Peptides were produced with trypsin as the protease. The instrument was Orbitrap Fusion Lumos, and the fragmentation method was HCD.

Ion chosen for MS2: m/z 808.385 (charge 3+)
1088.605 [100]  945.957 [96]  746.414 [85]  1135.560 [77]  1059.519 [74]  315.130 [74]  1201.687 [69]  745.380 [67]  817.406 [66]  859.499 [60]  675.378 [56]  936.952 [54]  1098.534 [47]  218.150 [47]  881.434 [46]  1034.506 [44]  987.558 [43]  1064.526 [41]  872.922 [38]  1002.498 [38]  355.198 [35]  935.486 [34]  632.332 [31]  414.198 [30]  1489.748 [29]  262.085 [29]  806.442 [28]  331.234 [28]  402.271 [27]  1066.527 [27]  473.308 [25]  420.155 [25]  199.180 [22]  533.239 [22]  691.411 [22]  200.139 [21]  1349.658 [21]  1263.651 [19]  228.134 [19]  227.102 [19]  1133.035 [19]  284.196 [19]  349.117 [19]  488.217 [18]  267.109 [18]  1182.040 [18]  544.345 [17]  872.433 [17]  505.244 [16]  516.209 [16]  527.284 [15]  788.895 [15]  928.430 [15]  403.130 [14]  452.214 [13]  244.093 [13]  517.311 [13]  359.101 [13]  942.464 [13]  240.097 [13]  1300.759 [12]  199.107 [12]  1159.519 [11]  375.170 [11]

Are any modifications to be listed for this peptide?
Yes, list oxidation on M3.

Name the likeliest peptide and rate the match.
ASM(ox)NLEQGSPEKAEEDFAAALAK
Conf.: confident, 99%
Could also be: none in contention

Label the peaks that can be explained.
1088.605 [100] [unknown]  945.957 [96] [y18++]  746.414 [85] [unknown]  1135.560 [77] [y11]  1059.519 [74] [y20++]  315.130 [74] [EQG internal]  1201.687 [69] [unknown]  745.380 [67] [y14++]  817.406 [66] [y16++]  859.499 [60] [unknown]  675.378 [56] [unknown]  936.952 [54] [y18-H2O++]  1098.534 [47] [unknown]  218.150 [47] [y2]  881.434 [46] [y17++]  1034.506 [44] [unknown]  987.558 [43] [unknown]  1064.526 [41] [y10]  872.922 [38] [y17-NH3++]  1002.498 [38] [y19++]  355.198 [35] [PEK internal]  935.486 [34] [y9]  632.332 [31] [y12++]  414.198 [30] [unknown]  1489.748 [29] [y14]  262.085 [29] [M(ox)N internal]  806.442 [28] [y8]  331.234 [28] [y3]  402.271 [27] [y4]  1066.527 [27] [unknown]  473.308 [25] [y5]  420.155 [25] [b4]  199.180 [22] [unknown]  533.239 [22] [b5]  691.411 [22] [y7]  200.139 [21] [y2-H2O]  1349.658 [21] [unknown]  1263.651 [19] [y12]  228.134 [19] [NL internal]  227.102 [19] [PE internal]  1133.035 [19] [y21++]  284.196 [19] [unknown]  349.117 [19] [SM(ox)N internal]  488.217 [18] [unknown]  267.109 [18] [unknown]  1182.040 [18] [unknown]  544.345 [17] [y6]  872.433 [17] [y17-H2O++]  505.244 [16] [a5]  516.209 [16] [b5-NH3]  527.284 [15] [unknown]  788.895 [15] [y15++]  928.430 [15] [unknown]  403.130 [14] [b4-NH3]  452.214 [13] [unknown]  244.093 [13] [unknown]  517.311 [13] [unknown]  359.101 [13] [unknown]  942.464 [13] [unknown]  240.097 [13] [unknown]  1300.759 [12] [unknown]  199.107 [12] [PE-CO internal]  1159.519 [11] [unknown]  375.170 [11] [M(ox)NL internal]

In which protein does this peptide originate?
Mitochondrial import receptor subunit-like protein (CTHT_0062880, G0SE88, Chaetomium thermophilum), residues 376 to 398.

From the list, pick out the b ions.
b4 and b5.

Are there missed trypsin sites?
1 altogether: after K12.